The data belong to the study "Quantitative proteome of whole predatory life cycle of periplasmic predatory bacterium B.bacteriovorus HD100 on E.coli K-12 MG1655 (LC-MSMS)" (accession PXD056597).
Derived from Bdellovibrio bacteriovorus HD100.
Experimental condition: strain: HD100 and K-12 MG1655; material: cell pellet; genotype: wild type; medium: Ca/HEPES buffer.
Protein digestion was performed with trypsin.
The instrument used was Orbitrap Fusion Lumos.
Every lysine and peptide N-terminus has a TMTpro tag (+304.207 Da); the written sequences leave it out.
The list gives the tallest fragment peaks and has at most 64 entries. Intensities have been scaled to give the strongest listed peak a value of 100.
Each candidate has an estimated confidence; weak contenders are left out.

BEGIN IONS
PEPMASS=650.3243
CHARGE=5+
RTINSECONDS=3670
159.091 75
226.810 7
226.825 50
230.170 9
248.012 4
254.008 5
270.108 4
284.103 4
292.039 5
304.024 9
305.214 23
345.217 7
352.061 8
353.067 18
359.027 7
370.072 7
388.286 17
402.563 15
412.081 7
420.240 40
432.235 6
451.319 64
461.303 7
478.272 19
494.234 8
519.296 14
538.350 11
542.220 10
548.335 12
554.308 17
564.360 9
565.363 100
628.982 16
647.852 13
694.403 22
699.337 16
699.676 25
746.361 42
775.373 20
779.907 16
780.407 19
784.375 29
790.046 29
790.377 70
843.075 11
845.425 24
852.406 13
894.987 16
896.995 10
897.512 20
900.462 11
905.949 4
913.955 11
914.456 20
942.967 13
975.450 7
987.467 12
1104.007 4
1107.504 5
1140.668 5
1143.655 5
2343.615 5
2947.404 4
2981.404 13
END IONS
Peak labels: 565.363 y2, 159.091 immonium W, 790.377 b19^3 M+1, 451.319 y1, 420.240 b1, 790.046 b19^3, 699.676 b16^3 M+1, 845.425 b12^2, 305.214 intact tag, 694.403 y3, 914.456 b13^2 M+1, 780.407 b11^2 M+1, 779.907 b11^2, 699.337 b16^3, 519.296 b7^2, 647.852 b9^2, 548.335 y2-NH3, 913.955 b13^2, 345.217 b3^2, 432.235 b9^3, 270.108 int. GPD
Proposed sequence: DLRPGGHWAYTMHGPDGTNWENK
Confidence: 99%
Molecular formula: C132[13C]14H213N37[15N]4O41S
Calculated monoisotopic mass: 3246.5914 Da
Precursor error: -1.9 ppm
Bond coverage: 12 of 22
Species: Bdellovibrio bacteriovorus
Order not fixed by the main ion series: L2-R3, P4-H7, W8-A9, Y10-T11, G14-D16, G17-N19